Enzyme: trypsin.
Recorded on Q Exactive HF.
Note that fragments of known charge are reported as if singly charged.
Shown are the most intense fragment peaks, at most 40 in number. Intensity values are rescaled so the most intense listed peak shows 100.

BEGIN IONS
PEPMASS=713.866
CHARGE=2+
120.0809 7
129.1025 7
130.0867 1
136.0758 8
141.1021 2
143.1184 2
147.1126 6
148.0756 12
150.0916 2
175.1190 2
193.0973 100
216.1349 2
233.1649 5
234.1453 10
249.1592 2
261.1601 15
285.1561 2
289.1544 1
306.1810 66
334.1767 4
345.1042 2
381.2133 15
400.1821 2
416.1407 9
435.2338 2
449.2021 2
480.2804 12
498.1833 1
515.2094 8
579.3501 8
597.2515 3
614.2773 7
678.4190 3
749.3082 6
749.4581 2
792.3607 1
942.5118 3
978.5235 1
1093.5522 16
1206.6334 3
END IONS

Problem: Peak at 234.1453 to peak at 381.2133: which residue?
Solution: The difference is 147.0680, which corresponds to phenylalanine (F), residue mass 147.0684.

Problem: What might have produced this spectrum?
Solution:
1. [+57.0215]-YIDDNAVVVFSK, 85%

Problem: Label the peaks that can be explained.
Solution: 147.1126 [y1]; 234.1453 [y2]; 381.2133 [y3]; 480.2804 [y4]; 579.3501 [y5]; 678.4190 [y6]; 749.4581 [y7]; 978.5235 [y9]; 1093.5522 [y10]; 1206.6334 [y11]; 334.1767 [b2]; 449.2021 [b3]; 749.3082 [b6]; 129.1025 [y1-H2O]; 130.0867 [y1-NH3]; 216.1349 [y2-H2O]; 193.0973 [a1]; 306.1810 [a2]; 285.1561 [NAV internal]; 345.1042 [DDN internal]; 400.1821 [DNAV internal]; 416.1407 [DDNA internal]; 120.0809 [imm F]; 136.0758 [imm Y]

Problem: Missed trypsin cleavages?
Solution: None were missed.